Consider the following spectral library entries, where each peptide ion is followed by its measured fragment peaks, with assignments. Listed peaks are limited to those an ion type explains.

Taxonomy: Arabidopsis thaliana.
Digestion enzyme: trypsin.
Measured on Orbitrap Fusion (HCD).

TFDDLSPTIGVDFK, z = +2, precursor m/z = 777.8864
120.081	144	immonium F
129.102	72	y1-H2O
130.086	37	y1-NH3
147.113	103	y1
201.123	74	internal LS
221.128	999	a2
231.061	49	internal DD
235.108	53	internal FD-CO
249.123	241	b2
263.103	88	internal FD
272.124	46	internal GVD
294.181	167	y2
316.150	37	internal DLS
364.151	93	b3
369.215	46	internal PTIG
378.130	143	internal FDD
390.219	34	y7²⁺
409.210	103	y3
451.186	37	a4
461.167	61	b4-H2O
479.179	198	b4
508.279	48	y4
565.298	338	y5
583.306	133	internal PTIGVD
678.385	160	y6
858.479	53	y8-H2O
876.484	693	y8
963.515	540	y9
1076.602	67	y10
1191.634	78	y11
1306.656	213	y12
Conf.: almost certain

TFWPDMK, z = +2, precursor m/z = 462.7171
84.081	52	immonium K-NH3
104.053	36	immonium M
120.080	232	immonium F
129.102	83	y1-H2O
130.086	30	y1-NH3
147.113	103	y1
159.091	478	immonium W
185.092	25	internal PD-CO
213.086	144	internal PD
221.128	999	a2
249.123	108	b2
260.141	31	y2-H2O
278.153	351	y2
344.128	49	internal PDM
393.180	70	y3
399.165	65	internal WPD
490.232	277	y4
530.207	18	internal WPDM
658.299	35	y5-H2O
676.309	108	y5
Conf.: almost certain